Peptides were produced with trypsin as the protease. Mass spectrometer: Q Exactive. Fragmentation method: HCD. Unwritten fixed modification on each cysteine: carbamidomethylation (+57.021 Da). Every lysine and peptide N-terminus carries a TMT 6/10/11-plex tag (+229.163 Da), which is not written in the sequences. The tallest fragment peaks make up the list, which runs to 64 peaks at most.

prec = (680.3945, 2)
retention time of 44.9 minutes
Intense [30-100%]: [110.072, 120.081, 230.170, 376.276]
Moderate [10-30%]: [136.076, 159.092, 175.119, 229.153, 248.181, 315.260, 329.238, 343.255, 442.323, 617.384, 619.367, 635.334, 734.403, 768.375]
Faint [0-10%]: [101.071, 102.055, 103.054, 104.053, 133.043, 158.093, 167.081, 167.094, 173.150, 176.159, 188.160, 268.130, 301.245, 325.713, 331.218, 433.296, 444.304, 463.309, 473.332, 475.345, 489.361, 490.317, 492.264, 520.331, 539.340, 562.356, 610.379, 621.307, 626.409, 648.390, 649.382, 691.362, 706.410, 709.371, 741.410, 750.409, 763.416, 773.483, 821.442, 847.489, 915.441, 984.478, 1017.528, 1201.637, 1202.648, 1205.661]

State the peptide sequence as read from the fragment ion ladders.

A precursor at m/z 680.3945 with charge 2+ means a neutral mass of 1358.774 Da.

Reading from the C-terminal end, the y series starts at water plus a proton (19.018):
y1 376.276: +357.258 = K(+229.16)
y2 539.340: +163.064 = Y
y3 610.379: +71.039 = A
y4 741.410: +131.031 = M
y6 1017.528: +276.118 = a gap that could be E + F
Beyond the last y ion, up to the whole peptide (MH+): 342.25 = L/I with the terminal +229.16

b series, N-terminal residue first, counted from a proton (1.007):
b1 343.255: +342.248 = L/I with the terminal +229.16
b2 490.317: +147.062 = F
b3 619.367: +129.050 = E
b4 750.409: +131.042 = M
b5 821.442: +71.033 = A
Last b -> MH+ - H2O (whole peptide): 520.33 = a gap that could be K(+229.16) + Y

Answer: the peptide is LFEMAYK, with calculated mass 1358.767 Da. The ladders do not distinguish L from I.

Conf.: 99%
Assigned peaks: imm. E = 102.06; imm. M = 104.05; imm. F = 120.08; imm. Y = 136.08; tag ion = 230.17; a1 = 315.26; b1 = 343.26; y1 = 376.28; b2 = 490.32; y2 = 539.34; y3 = 610.38; b3 = 619.37; y4 = 741.41; b4 = 750.41; b5 = 821.44; y6 = 1017.53